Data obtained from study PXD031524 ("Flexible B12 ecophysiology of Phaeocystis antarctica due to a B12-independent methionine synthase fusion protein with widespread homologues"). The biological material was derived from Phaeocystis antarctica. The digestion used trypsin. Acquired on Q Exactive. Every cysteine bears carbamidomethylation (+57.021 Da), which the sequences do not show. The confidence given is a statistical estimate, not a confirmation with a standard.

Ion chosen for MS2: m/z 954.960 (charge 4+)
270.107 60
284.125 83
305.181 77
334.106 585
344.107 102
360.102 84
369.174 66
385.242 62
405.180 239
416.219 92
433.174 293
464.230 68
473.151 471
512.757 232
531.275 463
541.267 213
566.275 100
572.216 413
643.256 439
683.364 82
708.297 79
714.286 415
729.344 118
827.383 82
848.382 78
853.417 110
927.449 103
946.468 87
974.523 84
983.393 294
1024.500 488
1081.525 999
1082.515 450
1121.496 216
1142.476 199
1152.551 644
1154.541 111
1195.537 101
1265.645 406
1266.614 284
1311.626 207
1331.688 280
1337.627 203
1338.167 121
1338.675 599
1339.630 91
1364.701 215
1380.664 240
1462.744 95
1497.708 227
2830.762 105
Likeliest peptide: M[Oxidation]ADVTSGGLFM[Oxidation]PADSTEKPSEGLVVLAGPGTTHPETGK
Probability: 0.90
Modifications: oxidation on M1 and oxidation on M11
Calculated mass: 3815.8234 Da
Bond coverage: 12 of 37
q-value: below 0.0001
From protein: 20 kDa chaperonin, chloroplastic (PANT1444_LOCUS5317, A0A7S0E8L6)
Position in protein: 61-98
Taxon: Phaeocystis antarctica
Marked peaks: 270.11 b3-CH4SO; 284.13 int PAD; 305.18 y3; 334.11 b3; 369.17 b4-CH4SO; 405.18 a4; 416.22 y4-H2O; 433.17 b4; 464.23 y9 2+; 512.76 y10 2+; 531.28 y5; 541.27 y11 2+; 848.38 b9; 927.45 y9; 1024.50 y10; 1081.53 y11; 1142.48 b11; 1152.55 y12; 1265.65 y13; 1338.17 y27 2+; 1364.70 y14